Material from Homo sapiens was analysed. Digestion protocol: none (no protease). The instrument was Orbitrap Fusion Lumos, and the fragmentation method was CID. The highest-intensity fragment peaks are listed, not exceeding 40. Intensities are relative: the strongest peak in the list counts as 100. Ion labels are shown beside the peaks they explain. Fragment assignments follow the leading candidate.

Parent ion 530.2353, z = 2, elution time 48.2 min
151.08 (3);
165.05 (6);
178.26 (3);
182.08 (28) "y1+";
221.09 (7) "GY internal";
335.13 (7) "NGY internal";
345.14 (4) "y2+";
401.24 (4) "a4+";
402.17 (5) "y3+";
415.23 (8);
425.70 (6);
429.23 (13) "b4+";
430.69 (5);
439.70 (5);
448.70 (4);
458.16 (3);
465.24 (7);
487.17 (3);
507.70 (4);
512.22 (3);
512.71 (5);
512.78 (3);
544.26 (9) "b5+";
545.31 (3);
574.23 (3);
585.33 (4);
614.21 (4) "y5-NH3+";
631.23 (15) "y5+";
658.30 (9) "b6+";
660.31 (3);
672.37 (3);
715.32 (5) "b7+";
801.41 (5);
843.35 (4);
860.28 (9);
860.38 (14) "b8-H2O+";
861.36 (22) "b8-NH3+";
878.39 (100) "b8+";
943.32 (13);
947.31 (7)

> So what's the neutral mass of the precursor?
Applying (m/z − 1.00728) × 2 yields 1058.456 Da.

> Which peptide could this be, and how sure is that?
{"ITDVDNGYY": 0.99}

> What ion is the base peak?
Ion b8+ is the peak at m/z 878.39: the first 8 residues (ITDVDNGY), charge 1+.